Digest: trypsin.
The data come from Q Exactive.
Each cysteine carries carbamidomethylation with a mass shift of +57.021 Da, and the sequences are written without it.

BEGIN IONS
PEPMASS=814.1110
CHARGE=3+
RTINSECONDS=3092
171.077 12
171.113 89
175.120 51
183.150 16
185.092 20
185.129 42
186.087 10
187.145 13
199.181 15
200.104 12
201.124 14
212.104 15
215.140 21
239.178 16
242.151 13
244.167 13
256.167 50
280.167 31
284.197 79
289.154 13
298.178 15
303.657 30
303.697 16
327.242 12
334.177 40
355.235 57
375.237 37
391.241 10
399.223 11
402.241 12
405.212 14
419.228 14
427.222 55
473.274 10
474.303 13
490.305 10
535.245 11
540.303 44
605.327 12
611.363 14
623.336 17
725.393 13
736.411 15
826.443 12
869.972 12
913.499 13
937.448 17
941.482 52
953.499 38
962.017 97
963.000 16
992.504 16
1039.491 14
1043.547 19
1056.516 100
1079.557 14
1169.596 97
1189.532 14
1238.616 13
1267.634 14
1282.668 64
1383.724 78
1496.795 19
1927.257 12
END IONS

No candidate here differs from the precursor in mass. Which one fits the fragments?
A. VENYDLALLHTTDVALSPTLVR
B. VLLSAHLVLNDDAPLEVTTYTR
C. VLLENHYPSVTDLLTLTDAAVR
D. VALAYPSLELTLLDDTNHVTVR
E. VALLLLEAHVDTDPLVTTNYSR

(D)
Matched b and y ion counts: 1 for A, 2 for B, 1 for C, 18 for D and 4 for E.

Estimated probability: 0.99
Annotation: 171.113: b2; 175.120: y1; 185.092: PS internal; 185.129: AL internal; 187.145: LT-CO internal; 201.124: SL internal; 215.140: LT internal; 256.167: ALA internal; 280.167: PSL-H2O internal; 284.197: b3; 298.178: PSL internal; 327.242: a4; 355.235: b4; 375.237: y3; 405.212: y7-NH3^2+; 419.228: ALAY internal; 427.222: PSLE internal; 474.303: y4; 540.303: PSLEL internal; 611.363: y5; 826.443: y7; 869.972: y15^2+; 913.499: y16^2+; 941.482: y8; 953.499: y17-NH3^2+; 962.017: y17^2+; 1039.491: y9-NH3; 1043.547: y18^2+; 1056.516: y9; 1169.596: y10; 1282.668: y11; 1383.724: y12; 1496.795: y13